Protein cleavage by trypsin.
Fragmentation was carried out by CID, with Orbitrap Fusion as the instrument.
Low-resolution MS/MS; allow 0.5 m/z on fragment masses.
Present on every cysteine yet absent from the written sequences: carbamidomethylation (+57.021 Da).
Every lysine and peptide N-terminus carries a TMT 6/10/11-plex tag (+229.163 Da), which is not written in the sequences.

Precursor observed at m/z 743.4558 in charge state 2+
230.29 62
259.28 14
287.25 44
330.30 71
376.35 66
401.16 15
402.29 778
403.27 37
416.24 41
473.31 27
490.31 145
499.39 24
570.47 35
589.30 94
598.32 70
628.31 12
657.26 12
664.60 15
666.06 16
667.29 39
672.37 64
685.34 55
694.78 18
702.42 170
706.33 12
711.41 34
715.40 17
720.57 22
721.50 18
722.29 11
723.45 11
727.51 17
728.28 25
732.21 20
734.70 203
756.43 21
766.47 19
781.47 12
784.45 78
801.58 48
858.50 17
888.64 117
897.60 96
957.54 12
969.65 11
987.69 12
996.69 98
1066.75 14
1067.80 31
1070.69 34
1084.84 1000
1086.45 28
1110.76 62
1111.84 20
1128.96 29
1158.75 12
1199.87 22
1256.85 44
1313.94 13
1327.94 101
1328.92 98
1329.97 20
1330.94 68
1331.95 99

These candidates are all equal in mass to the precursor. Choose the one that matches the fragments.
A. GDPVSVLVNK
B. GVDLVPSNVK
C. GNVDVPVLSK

A (GDPVSVLVNK). For the b and y ions, the match counts are 19 for A, 6 for B and 5 for C.

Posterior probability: 0.99
Explained peaks: y1+ = 376.35, y2+ = 490.31, y3+ = 589.30, y4+ = 702.42, y5+ = 801.58, y6+ = 888.64, y8+ = 1084.84, y9+ = 1199.87, b1+ = 287.25, b2+ = 402.29, b3+ = 499.39, b4+ = 598.32, b5+ = 685.34, b6+ = 784.45, b7+ = 897.60, b8+ = 996.69, b9+ = 1110.76, y2-NH3+ = 473.31, y8-NH3+ = 1067.80, b5-H2O+ = 667.29, b6-H2O+ = 766.47, a1+ = 259.28, a4+ = 570.47, a6+ = 756.43, precursor-H2O++ = 734.70, b2+ iso1 = 403.27, b9+ iso1 = 1111.84